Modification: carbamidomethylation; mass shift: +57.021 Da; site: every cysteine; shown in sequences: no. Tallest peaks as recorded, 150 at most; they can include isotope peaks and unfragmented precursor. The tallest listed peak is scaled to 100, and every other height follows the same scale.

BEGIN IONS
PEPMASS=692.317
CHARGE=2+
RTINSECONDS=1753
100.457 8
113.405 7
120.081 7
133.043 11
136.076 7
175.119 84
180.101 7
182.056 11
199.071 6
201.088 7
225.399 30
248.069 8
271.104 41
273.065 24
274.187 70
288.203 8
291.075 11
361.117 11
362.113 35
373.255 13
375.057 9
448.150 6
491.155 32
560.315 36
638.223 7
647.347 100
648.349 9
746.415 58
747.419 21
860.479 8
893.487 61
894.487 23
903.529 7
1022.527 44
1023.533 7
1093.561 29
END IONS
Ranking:
1) [Carbamyl]-SCAEFVSGSQLR (prob. 0.90)
Molecular formula: C56H90N18O21S
Calculated mass: 1382.6249 Da
Bonds covered: 8 of 11
Source protein: ATP synthase peripheral stalk subunit d, mitochondrial (Atp5pd, Q9DCX2)
Location: 100-111
Organism: Mus musculus
Measured neutral mass: 1382.619 Da
Residues the ladder does not order: S1-C2, G8-Q10
Fragment annotation: immonium F 120.081, immonium C(cam) 133.043, y1 175.119, int(AE) 201.088, b2-H2O 273.065, y2 288.203, b2 291.075, int(CAE) 361.117, b3 362.113, b4 491.155, y5 560.315, b5 638.223, y6 647.347, y6 M+1 648.349, y7 746.415, y7 M+1 747.419, y8 893.487, y8 M+1 894.487, y9 1022.527, y9 M+1 1023.533, y10 1093.561

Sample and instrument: Species of origin: Mus musculus. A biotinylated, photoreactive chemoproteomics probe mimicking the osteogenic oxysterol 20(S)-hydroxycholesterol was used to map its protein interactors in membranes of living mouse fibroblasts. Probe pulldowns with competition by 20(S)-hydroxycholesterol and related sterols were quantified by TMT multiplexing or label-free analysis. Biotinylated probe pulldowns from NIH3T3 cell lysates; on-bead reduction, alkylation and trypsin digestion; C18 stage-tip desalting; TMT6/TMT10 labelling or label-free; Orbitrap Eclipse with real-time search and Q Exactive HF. Sample conditions: strain: NIH3T3; material: cell lysate; extract: biotinylated 20(S)-hydroxycholesterol probe pulldown. Proteolysis: trypsin. The experiment used HCD for fragmentation.